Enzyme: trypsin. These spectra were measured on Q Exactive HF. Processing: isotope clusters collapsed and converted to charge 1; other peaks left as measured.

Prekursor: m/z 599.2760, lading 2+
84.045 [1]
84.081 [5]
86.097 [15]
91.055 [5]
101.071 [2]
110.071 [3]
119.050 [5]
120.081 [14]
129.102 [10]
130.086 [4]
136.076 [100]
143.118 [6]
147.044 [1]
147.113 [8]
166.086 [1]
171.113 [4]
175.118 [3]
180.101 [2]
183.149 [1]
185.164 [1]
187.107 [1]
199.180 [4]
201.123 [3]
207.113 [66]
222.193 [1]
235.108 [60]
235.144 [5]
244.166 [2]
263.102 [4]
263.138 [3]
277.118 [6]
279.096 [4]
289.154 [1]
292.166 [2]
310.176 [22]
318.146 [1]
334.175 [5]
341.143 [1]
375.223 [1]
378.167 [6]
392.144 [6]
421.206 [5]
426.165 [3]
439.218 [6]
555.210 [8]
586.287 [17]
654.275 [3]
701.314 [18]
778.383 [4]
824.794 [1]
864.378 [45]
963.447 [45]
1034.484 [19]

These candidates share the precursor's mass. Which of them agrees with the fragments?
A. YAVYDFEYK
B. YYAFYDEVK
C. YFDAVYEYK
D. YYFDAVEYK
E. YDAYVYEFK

Answer: A

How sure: secure
Assignments: Imm-Y at 136.076, a2 at 207.113, b2 at 235.108, y6 at 864.378, y7 at 963.447, y2 at 310.176, y8 at 1034.484, y5 at 701.314, y4 at 586.287, Imm-F at 120.081, y1-H2O at 129.102, y1 at 147.113, internal-YDFE at 555.210, internal-DFE at 392.144, internal-VYD at 378.167, internal-FE at 277.118, internal-AV-CO at 143.118, y3 at 439.218, internal-VY-CO at 235.144, Imm-K-NH3 at 84.081, b3 at 334.175, y3-H2O at 421.206, internal-YD at 279.096, internal-DF at 263.102, internal-AV at 171.113, y1-NH3 at 130.086, internal-YDF at 426.165, internal-VY at 263.138, y2-H2O at 292.166, Imm-E-H2O at 84.045